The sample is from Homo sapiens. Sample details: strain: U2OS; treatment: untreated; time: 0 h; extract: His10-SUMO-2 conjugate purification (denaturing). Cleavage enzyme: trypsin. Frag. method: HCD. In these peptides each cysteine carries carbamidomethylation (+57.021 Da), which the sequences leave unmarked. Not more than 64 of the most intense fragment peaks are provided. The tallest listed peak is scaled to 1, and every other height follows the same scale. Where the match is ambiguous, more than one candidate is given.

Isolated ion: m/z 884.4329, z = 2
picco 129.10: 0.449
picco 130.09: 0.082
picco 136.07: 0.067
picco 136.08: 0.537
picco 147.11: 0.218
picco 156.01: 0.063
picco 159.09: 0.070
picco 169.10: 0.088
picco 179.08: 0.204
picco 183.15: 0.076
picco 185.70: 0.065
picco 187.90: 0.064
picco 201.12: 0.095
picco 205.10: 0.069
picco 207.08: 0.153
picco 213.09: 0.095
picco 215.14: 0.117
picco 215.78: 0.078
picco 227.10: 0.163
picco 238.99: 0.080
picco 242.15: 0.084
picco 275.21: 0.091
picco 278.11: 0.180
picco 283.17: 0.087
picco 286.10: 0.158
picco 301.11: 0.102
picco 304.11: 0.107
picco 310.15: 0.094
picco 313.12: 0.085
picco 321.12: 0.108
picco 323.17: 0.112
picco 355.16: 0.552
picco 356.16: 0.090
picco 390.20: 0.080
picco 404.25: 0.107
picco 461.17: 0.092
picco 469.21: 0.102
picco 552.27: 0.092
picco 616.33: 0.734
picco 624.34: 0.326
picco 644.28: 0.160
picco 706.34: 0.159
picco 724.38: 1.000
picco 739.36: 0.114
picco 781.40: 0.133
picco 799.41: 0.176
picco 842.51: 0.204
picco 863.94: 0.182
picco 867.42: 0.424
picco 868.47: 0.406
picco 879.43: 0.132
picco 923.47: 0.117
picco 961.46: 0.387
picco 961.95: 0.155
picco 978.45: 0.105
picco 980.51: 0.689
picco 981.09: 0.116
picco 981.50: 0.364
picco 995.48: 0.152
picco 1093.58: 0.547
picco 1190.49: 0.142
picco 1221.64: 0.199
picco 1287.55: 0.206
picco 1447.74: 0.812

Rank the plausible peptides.
1. (carb)-YNPEQLLQDEGYKK [secure, 99%]

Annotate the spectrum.
y1-18: 129.10
y1-17: 130.09
imm Y: 136.08
y1: 147.11
a1: 179.08
b1: 207.08
internal PE: 227.10
internal QL: 242.15
y2: 275.21
b2: 321.12
internal PEQ: 355.16
internal NPEQ: 469.21
y5: 624.34
y12^2+: 724.38
y6: 739.36
y13^2+: 781.40
y7: 867.42
y8: 980.51
y9: 1093.58
y10: 1221.64
y12: 1447.74

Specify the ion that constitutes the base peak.
The peak at m/z 724.38 belongs to y12^2+, i.e. the last 12 residues (PEQLLQDEGYKK), charge 2+.

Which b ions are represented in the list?
b1 and b2.